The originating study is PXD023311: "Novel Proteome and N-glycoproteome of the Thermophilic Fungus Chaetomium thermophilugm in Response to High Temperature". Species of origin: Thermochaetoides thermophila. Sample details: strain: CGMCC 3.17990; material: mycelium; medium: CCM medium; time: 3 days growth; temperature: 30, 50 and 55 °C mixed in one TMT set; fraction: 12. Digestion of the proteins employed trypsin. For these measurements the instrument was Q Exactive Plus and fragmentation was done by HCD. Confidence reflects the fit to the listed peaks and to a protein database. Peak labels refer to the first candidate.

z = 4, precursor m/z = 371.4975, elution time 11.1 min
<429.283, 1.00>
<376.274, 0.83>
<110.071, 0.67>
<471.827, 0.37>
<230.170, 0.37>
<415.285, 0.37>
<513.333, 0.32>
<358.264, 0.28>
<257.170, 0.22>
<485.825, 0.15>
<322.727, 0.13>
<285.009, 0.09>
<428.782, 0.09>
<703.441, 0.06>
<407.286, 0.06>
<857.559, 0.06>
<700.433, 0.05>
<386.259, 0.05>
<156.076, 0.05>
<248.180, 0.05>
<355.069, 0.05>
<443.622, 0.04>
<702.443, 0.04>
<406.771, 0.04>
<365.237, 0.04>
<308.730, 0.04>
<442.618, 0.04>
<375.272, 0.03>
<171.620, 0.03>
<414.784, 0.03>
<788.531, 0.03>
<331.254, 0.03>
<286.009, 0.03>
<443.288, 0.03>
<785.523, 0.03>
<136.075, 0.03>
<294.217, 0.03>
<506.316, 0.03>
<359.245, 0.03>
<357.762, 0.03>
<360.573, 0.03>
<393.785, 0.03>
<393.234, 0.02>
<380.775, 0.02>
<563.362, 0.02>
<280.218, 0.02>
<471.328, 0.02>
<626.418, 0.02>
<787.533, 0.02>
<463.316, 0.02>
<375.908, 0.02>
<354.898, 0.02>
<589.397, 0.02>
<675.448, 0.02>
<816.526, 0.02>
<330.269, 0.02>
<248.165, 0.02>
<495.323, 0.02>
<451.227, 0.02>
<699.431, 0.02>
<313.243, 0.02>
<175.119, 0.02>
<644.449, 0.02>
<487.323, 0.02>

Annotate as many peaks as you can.
110.071,imm H
230.170,intact tag
257.170,y(2)++
294.217,b(1)++
322.727,b(2)++
358.264,y(1)-H2O
359.245,y(1)-NH3
376.274,y(1)
429.283,b(4)++
485.825,b(5)++
495.323,y(2)-H2O
513.333,y(2)
626.418,y(3)
644.449,b(2)
857.559,b(4)

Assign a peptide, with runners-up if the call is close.
(tmt)-K(tmt)GVNLHK(tmt)
Confidence: 0.99